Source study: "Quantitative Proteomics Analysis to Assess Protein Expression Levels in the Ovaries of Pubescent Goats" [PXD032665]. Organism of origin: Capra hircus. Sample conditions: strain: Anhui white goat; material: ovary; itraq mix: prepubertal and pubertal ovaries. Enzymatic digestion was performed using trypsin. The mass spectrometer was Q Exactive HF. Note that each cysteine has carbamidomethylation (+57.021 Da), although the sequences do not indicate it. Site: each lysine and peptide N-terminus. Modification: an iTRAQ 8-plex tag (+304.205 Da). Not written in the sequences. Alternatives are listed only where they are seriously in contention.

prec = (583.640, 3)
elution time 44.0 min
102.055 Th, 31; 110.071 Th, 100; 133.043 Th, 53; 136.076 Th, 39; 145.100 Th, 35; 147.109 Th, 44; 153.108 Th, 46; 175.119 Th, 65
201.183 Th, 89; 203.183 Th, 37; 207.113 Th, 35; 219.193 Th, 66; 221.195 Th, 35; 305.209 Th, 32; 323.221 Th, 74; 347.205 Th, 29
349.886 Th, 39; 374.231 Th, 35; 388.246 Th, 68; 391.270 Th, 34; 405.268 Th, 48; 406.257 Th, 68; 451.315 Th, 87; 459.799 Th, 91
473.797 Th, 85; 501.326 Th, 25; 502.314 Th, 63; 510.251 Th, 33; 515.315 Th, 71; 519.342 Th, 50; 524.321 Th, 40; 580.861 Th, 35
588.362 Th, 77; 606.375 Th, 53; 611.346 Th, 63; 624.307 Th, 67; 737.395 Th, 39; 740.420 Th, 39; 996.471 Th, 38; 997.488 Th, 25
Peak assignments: y(1)+ 175.119; y(3)+ 347.205; y(5)+ 624.307; y(6)+ 737.395; y(9)+ 996.471; b(1)+ 406.257; b(2)+ 519.342; b(3)+ 606.375; b(2)-H2O+ 501.326; b(3)-H2O+ 588.362; imm(Y) 136.076
Interpretation: TLSFGSDLNYATR
Est. probability: 99%
Modifications: only the fixed ones
Formula: C70[13C]7H121N20[15N]O25
Calculated mass: 1747.9048 Da
Intensity explained: 26%
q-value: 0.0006
Protein match: Eukaryotic translation initiation factor 3 subunit A (EIF3A, A0A452EWF9)
Location: 490-502
Neutral mass: 1747.898 Da